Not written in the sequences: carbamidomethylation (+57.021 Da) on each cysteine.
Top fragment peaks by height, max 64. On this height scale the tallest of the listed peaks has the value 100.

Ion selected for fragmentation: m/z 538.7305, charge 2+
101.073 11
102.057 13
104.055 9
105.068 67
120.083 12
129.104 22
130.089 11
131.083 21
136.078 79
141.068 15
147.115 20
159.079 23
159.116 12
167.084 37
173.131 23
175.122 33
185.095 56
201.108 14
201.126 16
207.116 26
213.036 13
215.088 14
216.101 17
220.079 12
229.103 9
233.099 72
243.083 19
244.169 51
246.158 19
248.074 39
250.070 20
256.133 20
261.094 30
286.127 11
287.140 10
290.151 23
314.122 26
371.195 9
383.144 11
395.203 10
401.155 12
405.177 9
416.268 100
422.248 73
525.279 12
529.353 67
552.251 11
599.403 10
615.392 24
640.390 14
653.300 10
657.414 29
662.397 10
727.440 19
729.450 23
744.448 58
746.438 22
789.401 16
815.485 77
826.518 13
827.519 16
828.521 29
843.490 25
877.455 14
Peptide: EMYTFN[+0.9840]DR
Certainty: probable
Modifications: deamidation on N6
Calculated mass: 1075.4281 Da
Error: +17.1 ppm
Explained intensity: 19%
Cleavages seen: 6 of 7
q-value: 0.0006
Measured neutral mass: 1075.446 Da
Order taken from the database: E1-M2
Explained peaks:
101.073 11 ?
102.057 13 a1
104.055 9 immonium M
105.068 67 ?
120.083 12 immonium F
129.104 22 ?
130.089 11 ?
131.083 21 ?
136.078 79 immonium Y
141.068 15 ?
147.115 20 ?
159.079 23 ?
159.116 12 ?
167.084 37 ?
173.131 23 ?
175.122 33 y1
185.095 56 ?
201.108 14 ?
201.126 16 ?
207.116 26 ?
213.036 13 ?
215.088 14 ?
216.101 17 ?
220.079 12 ?
229.103 9 ?
233.099 72 a2
243.083 19 b2-H2O
244.169 51 ?
246.158 19 ?
248.074 39 ?
250.070 20 ?
256.133 20 ?
261.094 30 b2
286.127 11 ?
287.140 10 ?
290.151 23 y2
314.122 26 ?
371.195 9 ?
383.144 11 ?
395.203 10 ?
401.155 12 ?
405.177 9 y3
416.268 100 ?
422.248 73 ?
525.279 12 ?
529.353 67 ?
552.251 11 y4
599.403 10 ?
615.392 24 ?
640.390 14 ?
653.300 10 y5
657.414 29 ?
662.397 10 ?
727.440 19 ?
729.450 23 ?
744.448 58 ?
746.438 22 ?
789.401 16 ?
815.485 77 ?
826.518 13 ?
827.519 16 ?
828.521 29 ?
843.490 25 ?
877.455 14 ?

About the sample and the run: Conditions of this sample: material: bacterial cells; medium: meat simulation medium; time: exponential growth phase. Protease for the digest: trypsin. Tandem mass spectra were obtained on Q Exactive HF-X by means of HCD fragmentation.